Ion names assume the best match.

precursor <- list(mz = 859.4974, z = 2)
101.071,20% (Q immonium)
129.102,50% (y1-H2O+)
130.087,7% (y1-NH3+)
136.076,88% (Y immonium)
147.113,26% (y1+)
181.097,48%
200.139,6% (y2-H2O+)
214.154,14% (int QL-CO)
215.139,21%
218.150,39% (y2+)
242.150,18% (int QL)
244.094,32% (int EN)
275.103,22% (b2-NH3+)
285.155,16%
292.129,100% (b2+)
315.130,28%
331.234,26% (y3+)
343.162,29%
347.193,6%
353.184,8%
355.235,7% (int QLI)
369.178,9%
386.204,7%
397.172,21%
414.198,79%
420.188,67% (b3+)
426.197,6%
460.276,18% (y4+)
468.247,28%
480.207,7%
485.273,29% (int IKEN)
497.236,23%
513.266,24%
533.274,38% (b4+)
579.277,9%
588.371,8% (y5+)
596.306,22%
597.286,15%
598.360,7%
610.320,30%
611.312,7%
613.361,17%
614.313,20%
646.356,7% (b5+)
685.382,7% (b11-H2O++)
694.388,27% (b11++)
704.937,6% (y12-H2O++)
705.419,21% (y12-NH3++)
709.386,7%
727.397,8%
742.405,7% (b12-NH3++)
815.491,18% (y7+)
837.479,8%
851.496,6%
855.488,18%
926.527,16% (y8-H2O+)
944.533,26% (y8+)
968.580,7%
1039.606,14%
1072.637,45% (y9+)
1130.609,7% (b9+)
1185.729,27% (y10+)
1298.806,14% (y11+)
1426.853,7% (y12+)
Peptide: YQQLIKENLKEIAK (high)
Elemental formula: C78H132N20O23; Precursor mass error: +1.6 ppm; Explained intensity: 60%; Backbone bonds with an ion: 11 of 13; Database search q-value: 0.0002; Organism: Homo sapiens; Order taken from the database: Y1-Q2, N8-L9

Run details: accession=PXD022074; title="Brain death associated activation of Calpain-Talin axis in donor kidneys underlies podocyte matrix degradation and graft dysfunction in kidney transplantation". The sample was prepared from Homo sapiens. Experimental condition: run type: fraction series; material: kidney cortex biopsy, pooled; fraction: gel slice 13. Proteins were proteolysed with trypsin. Run on Q Exactive HF.